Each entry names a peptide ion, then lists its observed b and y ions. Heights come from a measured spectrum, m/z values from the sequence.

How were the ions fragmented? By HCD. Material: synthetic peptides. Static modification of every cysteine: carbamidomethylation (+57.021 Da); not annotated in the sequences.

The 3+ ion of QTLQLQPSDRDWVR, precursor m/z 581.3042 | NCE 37
[175.119]=0.72 [y1]
[230.114]=0.12 [b2]
[274.187]=0.05 [y2]
[343.198]=0.18 [b3]
[366.201]=0.32 [y5++]
[460.267]=0.51 [y3]
[467.230]=0.04 [y7++]
[515.757]=1.00 [y8++]
[575.294]=0.70 [y4]
[579.786]=0.30 [y9++]
[636.328]=0.78 [y10++]
[700.357]=0.61 [y11++]
[731.395]=0.05 [y5]
[756.900]=0.77 [y12++]
[807.423]=0.16 [y13++]
[1030.506]=0.13 [y8]

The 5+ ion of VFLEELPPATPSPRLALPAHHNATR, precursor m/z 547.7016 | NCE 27
[175.119]=0.01 [y1]
[247.144]=0.07 [b2]
[299.656]=0.03 [y5++]
[360.228]=0.03 [b3]
[368.186]=0.02 [y6++]
[452.231]=0.06 [y8++]
[461.247]=0.03 [y4]
[489.271]=0.03 [b4]
[544.291]=0.01 [y10++]
[546.638]=0.19 [y15+++]
[580.320]=0.10 [y16+++]
[598.306]=0.03 [y5]
[603.999]=0.11 [y17+++]
[618.313]=0.16 [b5]
[636.350]=1.00 [y18+++]
[668.701]=0.65 [y19+++]
[706.396]=0.01 [y20+++]
[731.397]=0.17 [b6]
[735.365]=0.01 [y6]
[806.402]=0.01 [y7]
[819.453]=0.10 [y15++]
[820.445]=0.03 [b23+++]
[828.450]=0.02 [b7]
[869.977]=0.04 [y16++]
[903.454]=0.01 [y8]
[905.495]=0.03 [y17++]
[954.022]=0.03 [y18++]
[996.540]=0.01 [b9]

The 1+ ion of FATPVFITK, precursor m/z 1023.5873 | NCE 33
[147.113]=0.11 [y1]
[219.113]=0.24 [b2]
[248.160]=0.52 [y2]
[320.160]=0.28 [b3]
[361.245]=0.24 [y3]
[508.313]=0.65 [y4]
[516.282]=0.36 [b5]
[663.350]=0.30 [b6]
[704.434]=1.00 [y6]
[776.434]=0.15 [b7]
[805.482]=0.17 [y7]

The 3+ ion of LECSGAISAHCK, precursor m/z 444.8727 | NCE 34
[147.113]=0.33 [y1]
[222.605]=0.05 [y3++]
[243.134]=0.28 [b2]
[258.123]=0.02 [y4++]
[301.639]=0.11 [y5++]
[307.143]=0.49 [y2]
[358.181]=0.08 [y6++]
[393.700]=0.04 [y7++]
[403.165]=0.06 [b3]
[422.211]=0.09 [y8++]
[444.202]=0.34 [y3]
[465.727]=0.17 [y9++]
[515.240]=0.25 [y4]
[545.742]=0.15 [y10++]
[547.218]=0.04 [b5]
[602.271]=1.00 [y5]
[610.263]=0.02 [y11++]
[618.255]=0.06 [b6]
[715.356]=0.34 [y6]
[786.393]=0.11 [y7]
[843.414]=0.29 [y8]
[930.446]=0.28 [y9]

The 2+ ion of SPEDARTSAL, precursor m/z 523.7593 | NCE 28
[132.102]=0.11 [y1]
[185.092]=0.20 [b2]
[203.139]=0.07 [y2]
[290.171]=0.01 [y3]
[314.135]=0.07 [b3]
[328.654]=0.01 [b6++]
[379.177]=0.03 [b7++]
[391.219]=0.01 [y4]
[422.693]=0.07 [b8++]
[429.162]=0.06 [b4]
[431.717]=0.01 [y8++]
[458.212]=0.13 [b9++]
[480.243]=1.00 [y9++]
[500.199]=0.01 [b5]
[547.320]=0.06 [y5]
[618.357]=0.18 [y6]
[656.300]=0.03 [b6]
[733.384]=0.33 [y7]
[757.348]=0.02 [b7]
[862.427]=0.41 [y8]
[915.417]=0.11 [b9]
[959.479]=0.03 [y9]

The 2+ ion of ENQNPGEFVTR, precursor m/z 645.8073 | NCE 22
[175.119]=0.04 [y1]
[244.093]=0.05 [b2]
[276.167]=0.12 [y2]
[372.151]=0.08 [b3]
[375.235]=0.07 [y3]
[403.214]=0.06 [y7++]
[460.235]=0.03 [y8++]
[486.194]=0.17 [b4]
[522.303]=0.20 [y4]
[524.265]=0.11 [y9++]
[581.286]=0.03 [y10++]
[583.247]=0.01 [b5]
[640.269]=0.01 [b6]
[651.346]=0.04 [y5]
[708.367]=0.09 [y6]
[769.311]=0.02 [b7]
[805.420]=1.00 [y7]
[916.380]=0.01 [b8]
[919.463]=0.23 [y8]
[1015.448]=0.01 [b9]
[1047.522]=0.05 [y9]
[1116.496]=0.01 [b10]